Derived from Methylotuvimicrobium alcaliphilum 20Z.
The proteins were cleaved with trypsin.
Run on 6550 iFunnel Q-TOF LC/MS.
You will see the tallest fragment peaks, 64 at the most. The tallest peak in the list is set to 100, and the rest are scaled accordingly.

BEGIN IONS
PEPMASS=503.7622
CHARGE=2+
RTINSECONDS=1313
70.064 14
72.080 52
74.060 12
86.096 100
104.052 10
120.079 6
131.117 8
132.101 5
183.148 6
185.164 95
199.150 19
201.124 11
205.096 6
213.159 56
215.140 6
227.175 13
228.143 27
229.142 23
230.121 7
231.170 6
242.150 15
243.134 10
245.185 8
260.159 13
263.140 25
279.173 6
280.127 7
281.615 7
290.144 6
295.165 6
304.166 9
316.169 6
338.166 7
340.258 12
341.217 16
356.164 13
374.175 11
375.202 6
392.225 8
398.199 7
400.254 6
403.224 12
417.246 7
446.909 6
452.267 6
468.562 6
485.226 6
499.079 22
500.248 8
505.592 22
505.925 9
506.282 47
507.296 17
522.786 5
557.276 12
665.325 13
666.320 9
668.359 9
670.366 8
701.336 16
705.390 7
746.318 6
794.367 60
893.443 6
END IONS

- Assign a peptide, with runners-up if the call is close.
  LVEDFIDR
Certainty: confident
Other candidates: n/a

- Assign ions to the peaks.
  imm L/I at 86.096, a2 at 185.164, y6 at 794.367, b2 at 213.159, imm V at 72.080, y5 at 665.325, y3 at 403.224, y2 at 290.144, imm F at 120.079, y7 at 893.443

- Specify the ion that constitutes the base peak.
  At m/z 86.096: imm L/I, corresponding to the immonium ion of leucine or isoleucine.

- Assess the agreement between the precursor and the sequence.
  Calculation gives m/z 503.7638, hence an error of -3.2 ppm.

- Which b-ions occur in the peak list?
  b2.